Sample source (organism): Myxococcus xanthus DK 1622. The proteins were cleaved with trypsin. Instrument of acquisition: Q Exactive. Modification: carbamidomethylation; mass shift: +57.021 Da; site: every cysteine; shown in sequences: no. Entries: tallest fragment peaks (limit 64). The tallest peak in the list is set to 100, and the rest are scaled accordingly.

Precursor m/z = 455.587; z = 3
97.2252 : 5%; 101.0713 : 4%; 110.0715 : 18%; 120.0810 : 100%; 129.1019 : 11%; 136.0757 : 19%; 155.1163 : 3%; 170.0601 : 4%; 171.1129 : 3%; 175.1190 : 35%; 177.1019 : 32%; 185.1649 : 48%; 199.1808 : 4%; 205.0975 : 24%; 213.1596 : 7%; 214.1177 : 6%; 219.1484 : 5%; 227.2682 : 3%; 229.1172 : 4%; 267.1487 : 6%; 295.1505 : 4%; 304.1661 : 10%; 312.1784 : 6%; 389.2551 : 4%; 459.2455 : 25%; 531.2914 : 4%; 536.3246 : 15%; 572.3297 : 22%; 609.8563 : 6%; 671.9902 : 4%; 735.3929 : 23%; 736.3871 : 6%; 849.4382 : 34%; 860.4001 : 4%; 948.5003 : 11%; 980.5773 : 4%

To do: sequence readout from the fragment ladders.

In neutral form, the 3+ precursor at m/z 455.587 has a mass of 1363.739 Da.

y series, reading in from the C-terminus, initial value water plus a proton (19.018):
y1 175.1190: +156.1012 = R
y2 312.1784: +137.0594 = H
y3 459.2455: +147.0671 = F
y4 572.3297: +113.0842 = L/I
y5 735.3929: +163.0632 = Y
y6 849.4382: +114.0453 = N
y7 948.5003: +99.0621 = V
Final y -> MH+: 416.25 = a gap, left open

What the steps support is [416.25 Da]VNYLFHR; they leave the rest open. L = Leu or Ile.

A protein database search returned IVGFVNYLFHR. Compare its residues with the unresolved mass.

416.25: IVGF, 416.242 by calculation
Calculated mass 1363.740 Da; observed 1363.739 Da.

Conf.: confident, 99%
Assignments: y1 (175.1190); y2 (312.1784); y3 (459.2455); y4 (572.3297); y5 (735.3929); y6 (849.4382); y7 (948.5003); b2 (213.1596); y2-NH3 (295.1505); a2 (185.1649); internal GF-CO (177.1019); internal GF (205.0975); internal VN (214.1177); internal VGF (304.1661); immonium H (110.0715); immonium F (120.0810); immonium Y (136.0757)